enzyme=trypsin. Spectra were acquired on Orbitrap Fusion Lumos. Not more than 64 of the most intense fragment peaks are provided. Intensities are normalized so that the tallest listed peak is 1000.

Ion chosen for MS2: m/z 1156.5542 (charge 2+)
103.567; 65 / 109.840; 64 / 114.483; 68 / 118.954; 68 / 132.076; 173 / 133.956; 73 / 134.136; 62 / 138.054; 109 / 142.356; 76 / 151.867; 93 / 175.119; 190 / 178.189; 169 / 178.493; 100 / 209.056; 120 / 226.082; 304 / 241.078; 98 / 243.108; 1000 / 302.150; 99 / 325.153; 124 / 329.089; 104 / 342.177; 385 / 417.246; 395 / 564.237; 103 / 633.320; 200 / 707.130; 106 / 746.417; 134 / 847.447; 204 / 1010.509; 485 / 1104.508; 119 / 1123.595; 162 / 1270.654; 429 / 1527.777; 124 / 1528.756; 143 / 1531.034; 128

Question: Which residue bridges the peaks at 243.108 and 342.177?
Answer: Gap of 99.069 observed, consistent with residue mass 99.068 for valine (V).

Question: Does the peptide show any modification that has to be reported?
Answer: No reportable modification.

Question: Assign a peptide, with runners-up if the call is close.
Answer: NQVEQGEEQFLYTLTDLER, probability 99%

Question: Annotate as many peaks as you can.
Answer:
- b2, 243.108
- y8, 1010.509
- y10, 1270.654
- y3, 417.246
- b3, 342.177
- b2-NH3, 226.082
- y7, 847.447
- y5, 633.320
- y1, 175.119
- y9, 1123.595
- y12, 1527.777
- b3-NH3, 325.153

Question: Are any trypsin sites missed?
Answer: Count: 0.

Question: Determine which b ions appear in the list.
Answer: b2 and b3.

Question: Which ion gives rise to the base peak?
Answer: m/z 243.108 is assigned as b2, that is, the first 2 residues (NQ), charge 1+.

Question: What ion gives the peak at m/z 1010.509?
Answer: m/z 1010.509 = y8; the last 8 residues (YTLTDLER), charge 1+.